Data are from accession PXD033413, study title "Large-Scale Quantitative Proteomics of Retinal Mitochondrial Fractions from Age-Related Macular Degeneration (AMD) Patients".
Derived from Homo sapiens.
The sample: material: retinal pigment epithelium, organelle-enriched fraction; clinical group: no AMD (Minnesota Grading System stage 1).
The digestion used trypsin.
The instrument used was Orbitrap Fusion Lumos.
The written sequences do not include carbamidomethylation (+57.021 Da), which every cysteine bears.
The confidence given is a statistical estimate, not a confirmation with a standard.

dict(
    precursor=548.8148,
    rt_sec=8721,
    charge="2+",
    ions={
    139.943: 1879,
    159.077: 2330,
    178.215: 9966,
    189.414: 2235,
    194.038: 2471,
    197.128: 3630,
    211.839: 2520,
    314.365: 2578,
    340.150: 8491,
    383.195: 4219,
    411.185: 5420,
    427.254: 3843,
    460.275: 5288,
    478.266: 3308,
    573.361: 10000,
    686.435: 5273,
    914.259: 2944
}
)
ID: (pyro)-QLDALLEALK
Estimated probability: 0.90
Other contenders: -
Mods: cyclisation to pyroglutamate on the N-terminus; Molecular formula: C50H85N11O16; Calculated monoisotopic mass: 1095.6176 Da; Precursor error: -2.3 ppm; Matched intensity: 55%; Cleavages seen: 4 of 9; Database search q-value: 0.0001; Observed mass: 1095.615 Da; Order not fixed by the main ion series: Q1-D3, E7-K10
Assigned peaks: [(573.36, "y5"), (340.15, "b3"), (411.19, "b4"), (460.28, "y4"), (686.44, "y6"), (427.25, "int. ALLE"), (197.13, "a2")]